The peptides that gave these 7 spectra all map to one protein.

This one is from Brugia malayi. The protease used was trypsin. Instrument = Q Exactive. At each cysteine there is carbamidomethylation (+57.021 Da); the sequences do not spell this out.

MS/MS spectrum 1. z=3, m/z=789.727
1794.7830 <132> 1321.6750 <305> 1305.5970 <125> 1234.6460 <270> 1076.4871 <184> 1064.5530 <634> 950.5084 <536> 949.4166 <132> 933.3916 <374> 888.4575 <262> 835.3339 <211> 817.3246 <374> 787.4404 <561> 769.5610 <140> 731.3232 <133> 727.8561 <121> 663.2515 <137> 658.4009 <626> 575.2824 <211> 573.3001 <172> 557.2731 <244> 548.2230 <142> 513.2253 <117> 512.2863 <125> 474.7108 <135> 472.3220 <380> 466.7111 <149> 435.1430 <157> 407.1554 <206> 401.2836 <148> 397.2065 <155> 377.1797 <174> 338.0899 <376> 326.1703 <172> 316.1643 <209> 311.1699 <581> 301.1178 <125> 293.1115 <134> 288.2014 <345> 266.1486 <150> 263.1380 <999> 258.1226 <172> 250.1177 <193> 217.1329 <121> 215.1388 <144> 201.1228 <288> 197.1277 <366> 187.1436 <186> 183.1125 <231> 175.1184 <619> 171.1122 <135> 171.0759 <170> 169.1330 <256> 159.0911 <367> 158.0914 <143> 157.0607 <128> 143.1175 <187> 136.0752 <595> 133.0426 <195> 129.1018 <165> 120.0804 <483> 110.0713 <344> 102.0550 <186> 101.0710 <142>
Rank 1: LTCTVEGGDISGINYEWALLR (near certain)
Fragment ions: 175.1184 -> y_1, 288.2014 -> y_2, 401.2836 -> y_3, 472.3220 -> y_4, 658.4009 -> y_5, 787.4404 -> y_6, 950.5084 -> y_7, 1064.5530 -> y_8, 1234.6460 -> y_10, 1321.6750 -> y_11, 215.1388 -> b_2, 575.2824 -> b_5, 933.3916 -> b_9, 158.0914 -> y_1-NH3, 197.1277 -> b_2-H2O, 557.2731 -> b_5-H2O, 187.1436 -> a_2, 143.1175 -> int(GI-CO), 171.1122 -> int(GI), 183.1125 -> int(TV-H2O), 201.1228 -> int(TV), 258.1226 -> int(WA), 293.1115 -> int(YE), 407.1554 -> int(NYE), 102.0550 -> E immonium, 133.0426 -> C(cam) immonium, 136.0752 -> Y immonium, 159.0911 -> W immonium

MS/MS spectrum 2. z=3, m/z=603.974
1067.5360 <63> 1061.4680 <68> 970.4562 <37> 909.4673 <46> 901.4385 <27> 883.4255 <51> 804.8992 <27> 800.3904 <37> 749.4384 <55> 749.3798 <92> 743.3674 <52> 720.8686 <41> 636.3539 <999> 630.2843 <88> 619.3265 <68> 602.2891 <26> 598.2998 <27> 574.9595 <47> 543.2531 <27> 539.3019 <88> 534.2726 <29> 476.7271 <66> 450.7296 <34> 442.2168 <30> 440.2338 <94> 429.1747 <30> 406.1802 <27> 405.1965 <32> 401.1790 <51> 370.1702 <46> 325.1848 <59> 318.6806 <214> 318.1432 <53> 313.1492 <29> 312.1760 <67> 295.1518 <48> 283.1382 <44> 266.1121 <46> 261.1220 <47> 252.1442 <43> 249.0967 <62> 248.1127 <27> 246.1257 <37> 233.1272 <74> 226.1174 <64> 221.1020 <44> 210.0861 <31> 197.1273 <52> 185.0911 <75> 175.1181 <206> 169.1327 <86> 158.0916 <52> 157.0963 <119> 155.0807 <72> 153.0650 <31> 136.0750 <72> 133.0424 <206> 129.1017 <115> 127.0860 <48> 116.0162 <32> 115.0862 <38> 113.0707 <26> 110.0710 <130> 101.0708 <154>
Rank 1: SPQGPYLGTCIPVQHR (near certain)
Fragment ions: 175.1181 -> y_1, 312.1760 -> y_2, 440.2338 -> y_3, 539.3019 -> y_4, 636.3539 -> y_5, 318.6806 -> y_5^2, 749.4384 -> y_6, 909.4673 -> y_7, 1067.5360 -> y_9, 534.2726 -> y_9^2, 720.8686 -> y_12^2, 749.3798 -> y_13^2, 574.9595 -> y_15^3, 185.0911 -> b_2, 313.1492 -> b_3, 370.1702 -> b_4, 630.2843 -> b_6, 743.3674 -> b_7, 800.3904 -> b_8, 901.4385 -> b_9, 1061.4680 -> b_10, 158.0916 -> y_1-NH3, 295.1518 -> y_2-NH3, 619.3265 -> y_5-NH3, 804.8992 -> y_14-NH3^2, 883.4255 -> b_9-H2O, 157.0963 -> a_2, 602.2891 -> a_6, 598.2998 -> p-NH3^3, 127.0860 -> int(GP-CO), 155.0807 -> int(GP), 169.1327 -> int(PV-CO), 197.1273 -> int(PV), 226.1174 -> int(PQ), 233.1272 -> int(PY-CO), 261.1220 -> int(PY), 283.1382 -> int(PQG), 318.1432 -> int(GPY), 325.1848 -> int(PVQ), 543.2531 -> int(PQGPY), 101.0708 -> Q immonium, 110.0710 -> H immonium, 133.0424 -> C(cam) immonium, 136.0750 -> Y immonium

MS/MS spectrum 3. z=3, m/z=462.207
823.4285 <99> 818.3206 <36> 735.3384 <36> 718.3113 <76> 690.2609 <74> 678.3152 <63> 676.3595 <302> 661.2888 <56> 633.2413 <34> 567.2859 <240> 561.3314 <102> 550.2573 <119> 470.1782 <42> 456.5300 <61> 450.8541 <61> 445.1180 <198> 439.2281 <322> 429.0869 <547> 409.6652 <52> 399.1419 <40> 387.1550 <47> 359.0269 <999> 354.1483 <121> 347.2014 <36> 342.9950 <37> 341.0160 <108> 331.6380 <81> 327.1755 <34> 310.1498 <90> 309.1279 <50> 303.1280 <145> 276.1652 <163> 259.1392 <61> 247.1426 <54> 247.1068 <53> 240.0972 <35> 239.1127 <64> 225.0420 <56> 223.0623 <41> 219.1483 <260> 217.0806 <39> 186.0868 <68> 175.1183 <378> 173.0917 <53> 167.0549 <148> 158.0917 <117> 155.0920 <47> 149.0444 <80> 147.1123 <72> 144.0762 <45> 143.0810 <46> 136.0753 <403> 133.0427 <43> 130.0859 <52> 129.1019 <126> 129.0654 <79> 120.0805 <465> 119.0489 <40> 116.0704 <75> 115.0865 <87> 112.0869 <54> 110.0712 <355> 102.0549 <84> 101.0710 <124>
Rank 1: ATHCYGQQYTR (near certain)
Fragment ions: 175.1183 -> y_1, 276.1652 -> y_2, 439.2281 -> y_3, 567.2859 -> y_4, 173.0917 -> b_2, 310.1498 -> b_3, 470.1782 -> b_4, 633.2413 -> b_5, 690.2609 -> b_6, 818.3206 -> b_7, 409.6652 -> b_7^2, 158.0917 -> y_1-NH3, 259.1392 -> y_2-NH3, 550.2573 -> y_4-NH3, 678.3152 -> y_5-NH3, 735.3384 -> y_6-NH3, 456.5300 -> p-NH3^3, 399.1419 -> int(THC), 101.0710 -> Q immonium, 110.0712 -> H immonium, 112.0869 -> R-NH3 immonium, 133.0427 -> C(cam) immonium, 136.0753 -> Y immonium

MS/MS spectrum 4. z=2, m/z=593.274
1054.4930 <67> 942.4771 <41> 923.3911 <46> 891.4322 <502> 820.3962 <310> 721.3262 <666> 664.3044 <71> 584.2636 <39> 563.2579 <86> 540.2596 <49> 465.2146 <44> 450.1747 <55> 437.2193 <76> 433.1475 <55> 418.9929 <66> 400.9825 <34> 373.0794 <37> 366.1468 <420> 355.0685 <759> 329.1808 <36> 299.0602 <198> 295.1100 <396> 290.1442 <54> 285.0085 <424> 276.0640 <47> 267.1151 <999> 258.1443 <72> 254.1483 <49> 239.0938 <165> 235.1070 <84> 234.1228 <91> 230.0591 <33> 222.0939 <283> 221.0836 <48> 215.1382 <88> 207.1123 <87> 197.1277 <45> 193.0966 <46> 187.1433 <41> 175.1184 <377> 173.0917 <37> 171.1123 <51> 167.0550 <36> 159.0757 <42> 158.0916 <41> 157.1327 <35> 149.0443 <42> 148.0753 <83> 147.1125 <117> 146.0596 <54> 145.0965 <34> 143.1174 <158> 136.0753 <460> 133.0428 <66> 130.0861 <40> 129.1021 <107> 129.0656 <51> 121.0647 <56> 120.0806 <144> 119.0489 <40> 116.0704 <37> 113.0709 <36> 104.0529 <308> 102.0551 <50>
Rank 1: MYAVGTLCDR (near certain)
Fragment ions: 175.1184 -> y_1, 290.1442 -> y_2, 450.1747 -> y_3, 563.2579 -> y_4, 664.3044 -> y_5, 721.3262 -> y_6, 820.3962 -> y_7, 891.4322 -> y_8, 1054.4930 -> y_9, 295.1100 -> b_2, 366.1468 -> b_3, 465.2146 -> b_4, 158.0916 -> y_1-NH3, 433.1475 -> y_3-NH3, 267.1151 -> a_2, 437.2193 -> a_4, 584.2636 -> p-H2O^2, 143.1174 -> int(AV-CO), 159.0757 -> int(GT), 171.1123 -> int(AV), 187.1433 -> int(TL-CO), 197.1277 -> int(TL-H2O), 207.1123 -> int(YA-CO), 215.1382 -> int(TL), 235.1070 -> int(YA), 258.1443 -> int(VGT), 276.0640 -> int(CD), 329.1808 -> int(AVGT), 104.0529 -> M immonium, 133.0428 -> C(cam) immonium, 136.0753 -> Y immonium

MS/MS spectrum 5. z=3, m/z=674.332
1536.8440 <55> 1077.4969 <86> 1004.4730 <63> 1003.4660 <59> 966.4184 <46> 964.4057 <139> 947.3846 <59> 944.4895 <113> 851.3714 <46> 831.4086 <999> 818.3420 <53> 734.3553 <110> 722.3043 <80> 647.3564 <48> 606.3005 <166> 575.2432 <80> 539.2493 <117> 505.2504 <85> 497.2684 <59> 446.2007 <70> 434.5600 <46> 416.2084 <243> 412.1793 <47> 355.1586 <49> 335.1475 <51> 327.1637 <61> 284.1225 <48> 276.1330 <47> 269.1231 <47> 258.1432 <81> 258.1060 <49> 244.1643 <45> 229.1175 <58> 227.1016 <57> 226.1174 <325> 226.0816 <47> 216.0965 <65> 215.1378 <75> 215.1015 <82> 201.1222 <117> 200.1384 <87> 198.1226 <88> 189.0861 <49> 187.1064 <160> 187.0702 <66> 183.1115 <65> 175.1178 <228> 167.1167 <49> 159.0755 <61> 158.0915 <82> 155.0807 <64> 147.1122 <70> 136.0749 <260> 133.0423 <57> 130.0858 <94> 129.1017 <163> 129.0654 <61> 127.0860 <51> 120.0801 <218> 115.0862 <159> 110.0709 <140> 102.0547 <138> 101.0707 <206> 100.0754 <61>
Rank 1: YGPQEFQNILPQTGLCR (near certain)
Fragment ions: 175.1178 -> y_1, 335.1475 -> y_2, 505.2504 -> y_4, 606.3005 -> y_5, 734.3553 -> y_6, 831.4086 -> y_7, 416.2084 -> y_7^2, 944.4895 -> y_8, 446.2007 -> b_4, 575.2432 -> b_5, 722.3043 -> b_6, 964.4057 -> b_8, 1077.4969 -> b_9, 158.0915 -> y_1-NH3, 947.3846 -> b_8-NH3, 127.0860 -> int(GP-CO), 155.0807 -> int(GP), 159.0755 -> int(TG), 198.1226 -> int(PQ-CO), 226.1174 -> int(PQ), 258.1060 -> int(QE), 276.1330 -> int(FQ), 327.1637 -> int(PQT), 355.1586 -> int(PQE), 412.1793 -> int(GPQE), 497.2684 -> int(PQTGL), 101.0707 -> Q immonium, 102.0547 -> E immonium, 120.0801 -> F immonium, 133.0423 -> C(cam) immonium, 136.0749 -> Y immonium

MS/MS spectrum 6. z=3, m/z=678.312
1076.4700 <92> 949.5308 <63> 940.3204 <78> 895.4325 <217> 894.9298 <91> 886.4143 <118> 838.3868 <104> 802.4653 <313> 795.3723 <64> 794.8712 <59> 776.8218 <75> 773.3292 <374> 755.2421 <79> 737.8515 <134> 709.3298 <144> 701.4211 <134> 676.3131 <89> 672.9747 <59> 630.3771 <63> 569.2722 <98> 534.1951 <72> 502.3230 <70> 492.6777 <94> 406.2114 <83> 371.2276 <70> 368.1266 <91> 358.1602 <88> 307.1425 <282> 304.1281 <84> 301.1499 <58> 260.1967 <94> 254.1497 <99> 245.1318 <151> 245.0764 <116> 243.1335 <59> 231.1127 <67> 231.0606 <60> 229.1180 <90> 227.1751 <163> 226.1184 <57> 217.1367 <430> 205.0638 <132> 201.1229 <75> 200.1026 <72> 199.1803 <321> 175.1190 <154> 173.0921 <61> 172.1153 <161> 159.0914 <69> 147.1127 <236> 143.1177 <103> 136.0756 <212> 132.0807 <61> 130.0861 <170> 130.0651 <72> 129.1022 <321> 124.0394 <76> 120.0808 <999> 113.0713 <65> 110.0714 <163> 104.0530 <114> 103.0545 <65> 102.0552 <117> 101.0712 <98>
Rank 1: LIIDEFDDDAIGM(ox)YVCK (near certain)
Fragment ions: 147.1127 -> y_1, 307.1425 -> y_2, 406.2114 -> y_3, 569.2722 -> y_4, 773.3292 -> y_6, 886.4143 -> y_7, 227.1751 -> b_2, 1076.4700 -> b_9, 129.1022 -> y_1-H2O, 130.0861 -> y_1-NH3, 709.3298 -> y_6-CH4SO, 199.1803 -> a_2, 358.1602 -> int(IDE), 368.1266 -> int(GM(ox)Y), 102.0552 -> E immonium, 104.0530 -> M immonium, 120.0808 -> F immonium, 136.0756 -> Y immonium

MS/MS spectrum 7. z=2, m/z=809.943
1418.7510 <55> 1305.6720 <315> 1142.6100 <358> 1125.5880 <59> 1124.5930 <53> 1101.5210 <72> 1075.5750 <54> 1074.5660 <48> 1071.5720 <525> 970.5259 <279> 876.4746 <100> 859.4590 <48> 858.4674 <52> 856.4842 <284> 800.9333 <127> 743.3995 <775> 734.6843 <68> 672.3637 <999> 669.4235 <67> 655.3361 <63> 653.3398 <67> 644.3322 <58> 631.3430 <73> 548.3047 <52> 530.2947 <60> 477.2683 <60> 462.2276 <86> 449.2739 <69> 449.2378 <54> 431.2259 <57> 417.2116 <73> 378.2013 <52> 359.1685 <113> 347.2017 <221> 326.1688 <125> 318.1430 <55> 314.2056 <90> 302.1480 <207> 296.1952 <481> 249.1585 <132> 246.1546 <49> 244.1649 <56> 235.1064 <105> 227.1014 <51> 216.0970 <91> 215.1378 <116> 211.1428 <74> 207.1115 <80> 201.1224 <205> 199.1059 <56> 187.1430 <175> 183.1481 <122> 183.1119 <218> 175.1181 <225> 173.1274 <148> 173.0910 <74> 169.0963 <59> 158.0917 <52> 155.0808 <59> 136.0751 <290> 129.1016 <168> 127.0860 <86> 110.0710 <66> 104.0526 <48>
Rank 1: VTIYATNLAPLDTAR (near certain)
Fragment ions: 175.1181 -> y_1, 246.1546 -> y_2, 347.2017 -> y_3, 462.2276 -> y_4, 672.3637 -> y_6, 743.3995 -> y_7, 856.4842 -> y_8, 970.5259 -> y_9, 1071.5720 -> y_10, 1142.6100 -> y_11, 1305.6720 -> y_12, 653.3398 -> y_12^2, 1418.7510 -> y_13, 201.1224 -> b_2, 314.2056 -> b_3, 477.2683 -> b_4, 548.3047 -> b_5, 876.4746 -> b_8, 158.0917 -> y_1-NH3, 655.3361 -> y_6-NH3, 1124.5930 -> y_11-H2O, 1125.5880 -> y_11-NH3, 644.3322 -> y_12-H2O^2, 183.1119 -> b_2-H2O, 296.1952 -> b_3-H2O, 530.2947 -> b_5-H2O, 631.3430 -> b_6-H2O, 858.4674 -> b_8-H2O, 859.4590 -> b_8-NH3, 173.1274 -> a_2, 449.2739 -> a_4, 800.9333 -> p-H2O^2, 155.0808 -> int(AT-H2O), 169.0963 -> int(AP), 173.0910 -> int(AT), 183.1481 -> int(PL-CO), 187.1430 -> int(TI-CO), 207.1115 -> int(YA-CO), 211.1428 -> int(PL), 215.1378 -> int(TI), 216.0970 -> int(TN), 235.1064 -> int(YA), 326.1688 -> int(PLD), 378.2013 -> int(TIY), 449.2378 -> int(TIYA), 136.0751 -> Y immonium

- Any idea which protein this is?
  UNC-52/Perlecan, putative (Bm8494, A0A4E9FES7).